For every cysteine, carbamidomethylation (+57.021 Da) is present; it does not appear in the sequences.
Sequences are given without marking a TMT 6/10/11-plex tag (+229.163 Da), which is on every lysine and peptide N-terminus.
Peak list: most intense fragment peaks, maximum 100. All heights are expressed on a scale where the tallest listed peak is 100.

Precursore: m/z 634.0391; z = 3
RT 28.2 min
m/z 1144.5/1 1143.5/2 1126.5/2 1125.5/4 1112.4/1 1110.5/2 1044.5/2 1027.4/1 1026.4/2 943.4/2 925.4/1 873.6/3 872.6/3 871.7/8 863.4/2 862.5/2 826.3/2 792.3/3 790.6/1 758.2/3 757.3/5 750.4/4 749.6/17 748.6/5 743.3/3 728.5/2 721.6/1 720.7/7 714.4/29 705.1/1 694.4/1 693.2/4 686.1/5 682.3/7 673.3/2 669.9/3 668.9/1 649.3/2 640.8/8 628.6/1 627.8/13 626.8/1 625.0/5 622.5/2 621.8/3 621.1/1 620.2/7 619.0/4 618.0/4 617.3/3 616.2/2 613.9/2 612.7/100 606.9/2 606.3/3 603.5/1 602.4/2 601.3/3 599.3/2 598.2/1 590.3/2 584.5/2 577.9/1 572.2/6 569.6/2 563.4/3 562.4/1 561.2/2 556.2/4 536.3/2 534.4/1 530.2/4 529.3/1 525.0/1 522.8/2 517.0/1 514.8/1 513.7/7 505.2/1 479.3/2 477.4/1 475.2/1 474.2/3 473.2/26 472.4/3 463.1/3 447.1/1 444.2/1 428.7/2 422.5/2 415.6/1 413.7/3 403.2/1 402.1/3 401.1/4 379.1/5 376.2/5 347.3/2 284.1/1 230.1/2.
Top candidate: TIEGITVTVHM(ox)PK
Est. probability: 99%
Modifications: oxidation on M11
Calculated monoisotopic mass: 1899.0905 Da
Precursor error: +2.6 ppm
Bonds covered: 7 of 12
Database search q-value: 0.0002
Source protein: AP-3 complex subunit mu-1 (AP3M1, Q9Y2T2)
Residues: 304-316
Stretches of unproven order: T1-I5, T6-V7
Marked peaks: 376.2 is y1, 472.4 is b7++, 473.2 is y2, 474.2 is y2 iso1, 479.3 is y6++, 572.2 is b9++, 620.2 is y3, 621.1 is y3 iso1, 640.8 is b10++, 714.4 is b11++, 743.3 is b5, 757.3 is y4, 758.2 is y4 iso1, 1044.5 is b8

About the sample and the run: Sample: Homo sapiens. Conditions of this sample: material: cultured cells (cell lysate); medium: RPMI with 10% FBS. Protease: trypsin. Acquisition details: instrument Orbitrap Fusion Lumos, fragmentation CID. Fragment m/z values are accurate only to about 0.5.